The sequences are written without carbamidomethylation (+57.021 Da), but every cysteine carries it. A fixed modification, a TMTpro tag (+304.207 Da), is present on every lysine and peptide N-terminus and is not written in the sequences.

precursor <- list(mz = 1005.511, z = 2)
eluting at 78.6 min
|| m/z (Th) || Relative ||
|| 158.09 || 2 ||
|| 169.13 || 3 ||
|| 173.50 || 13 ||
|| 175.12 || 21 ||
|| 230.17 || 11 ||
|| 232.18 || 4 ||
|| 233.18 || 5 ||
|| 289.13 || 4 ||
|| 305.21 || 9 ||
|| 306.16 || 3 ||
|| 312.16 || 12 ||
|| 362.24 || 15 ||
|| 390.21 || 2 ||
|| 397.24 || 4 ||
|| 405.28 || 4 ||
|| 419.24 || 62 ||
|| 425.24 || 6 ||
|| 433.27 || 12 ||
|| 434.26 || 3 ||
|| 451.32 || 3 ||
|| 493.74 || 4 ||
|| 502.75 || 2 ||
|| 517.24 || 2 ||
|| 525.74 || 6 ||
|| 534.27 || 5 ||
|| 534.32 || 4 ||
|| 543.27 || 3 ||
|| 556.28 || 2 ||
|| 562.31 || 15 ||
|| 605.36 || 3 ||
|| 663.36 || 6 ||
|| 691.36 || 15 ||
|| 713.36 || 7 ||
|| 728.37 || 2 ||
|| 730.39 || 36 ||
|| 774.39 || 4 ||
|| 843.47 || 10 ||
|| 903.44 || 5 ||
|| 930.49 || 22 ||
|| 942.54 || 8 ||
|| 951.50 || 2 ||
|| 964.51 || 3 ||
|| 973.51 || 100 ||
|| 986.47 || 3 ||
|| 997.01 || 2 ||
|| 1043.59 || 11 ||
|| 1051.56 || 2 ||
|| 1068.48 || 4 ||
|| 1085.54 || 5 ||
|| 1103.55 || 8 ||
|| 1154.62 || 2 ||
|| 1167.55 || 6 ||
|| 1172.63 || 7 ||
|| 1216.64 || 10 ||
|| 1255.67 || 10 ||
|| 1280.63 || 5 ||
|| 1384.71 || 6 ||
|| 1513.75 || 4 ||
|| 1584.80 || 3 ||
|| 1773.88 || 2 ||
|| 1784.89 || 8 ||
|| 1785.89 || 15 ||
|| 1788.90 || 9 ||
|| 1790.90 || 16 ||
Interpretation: GAEEM[Oxidation]ETVIPVDIMR
Conf.: 0.99
Modifications: oxidation on M5; Elemental formula: C79[13C]7H145N19[15N]2O29S2; Explained intensity: 74%; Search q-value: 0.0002; Protein match: Parkinson disease protein 7 homolog (Park7, O88767); Residues: 13-27
Assigned peaks:
158.09 → y1-NH3
175.12 → y1
289.13 → y2-NH3
305.21 → whole tag
306.16 → y2
312.16 → int(PVD)
362.24 → b1
405.28 → a2
419.24 → y3
425.24 → int(IPVD)
433.27 → b2
517.24 → y4-NH3
534.27 → y4
534.32 → a3
556.28 → int(PVDIM)
562.31 → b3
663.36 → a4
691.36 → b4
713.36 → y6-NH3
730.39 → y6
774.39 → b5-CH4SO
843.47 → y7
903.44 → b6-CH4SO
942.54 → y8
973.51 → precursor-CH4SO++
997.01 → precursor-NH3++
1043.59 → y9
1068.48 → b7
1103.55 → b8-CH4SO
1154.62 → y10-H2O
1167.55 → b8
1172.63 → y10
1216.64 → b9-CH4SO
1255.67 → y11-CH4SO
1280.63 → b9
1384.71 → y12-CH4SO
1513.75 → y13-CH4SO
1584.80 → y14-CH4SO

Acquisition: Sample: Rattus norvegicus. The sample: material: whole brain. Digestion was done with trypsin. Instrument and fragmentation method: Orbitrap Fusion, HCD.